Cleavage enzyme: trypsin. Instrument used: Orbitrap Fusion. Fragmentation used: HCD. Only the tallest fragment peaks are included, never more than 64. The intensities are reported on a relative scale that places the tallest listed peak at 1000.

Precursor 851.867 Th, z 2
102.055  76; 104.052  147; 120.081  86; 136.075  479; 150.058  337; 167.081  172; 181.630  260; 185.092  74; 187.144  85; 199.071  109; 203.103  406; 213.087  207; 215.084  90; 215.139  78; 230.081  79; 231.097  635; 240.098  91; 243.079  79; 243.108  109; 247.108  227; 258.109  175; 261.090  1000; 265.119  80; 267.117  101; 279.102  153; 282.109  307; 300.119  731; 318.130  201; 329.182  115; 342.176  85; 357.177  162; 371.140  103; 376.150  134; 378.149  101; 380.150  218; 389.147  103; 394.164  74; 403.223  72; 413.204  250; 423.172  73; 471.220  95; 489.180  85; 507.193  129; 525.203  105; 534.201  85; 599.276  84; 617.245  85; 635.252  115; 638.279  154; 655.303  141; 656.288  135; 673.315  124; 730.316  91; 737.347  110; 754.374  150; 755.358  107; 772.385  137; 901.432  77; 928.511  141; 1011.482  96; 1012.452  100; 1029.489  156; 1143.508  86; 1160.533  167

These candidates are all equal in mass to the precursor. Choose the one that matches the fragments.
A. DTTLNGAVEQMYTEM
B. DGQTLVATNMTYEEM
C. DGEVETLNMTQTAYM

(A)
Matched fragment ions of the b and y series: 9 for A, 2 for B and 1 for C.

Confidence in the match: 99%
Fragment matches: {"102.055": "immonium E", "104.052": "immonium M", "136.075": "immonium Y", "150.058": "y1", "185.092": "int(TT-H2O)", "187.144": "int(TL-CO)", "199.071": "b2-H2O", "203.103": "int(TT)", "213.087": "int(TE-H2O)", "215.139": "int(TL)", "231.097": "int(TE)", "240.098": "int(EQ-H2O)", "243.108": "int(NGA)", "247.108": "int(YT-H2O)", "258.109": "int(EQ)", "261.090": "y2-H2O", "265.119": "int(YT)", "279.102": "y2", "300.119": "b3-H2O", "318.130": "b3", "329.182": "int(TLN)", "342.176": "int(NGAV)", "357.177": "int(VEQ)", "376.150": "int(YTE-H2O)", "380.150": "y3", "394.164": "int(YTE)", "413.204": "b4-H2O", "423.172": "int(QMY)", "525.203": "y4-H2O", "655.303": "b7-H2O", "656.288": "b7-NH3", "673.315": "b7", "754.374": "b8-H2O", "755.358": "b8-NH3", "772.385": "b8", "901.432": "b9", "1011.482": "b10-H2O", "1012.452": "b10-NH3", "1029.489": "b10", "1143.508": "b11-NH3", "1160.533": "b11"}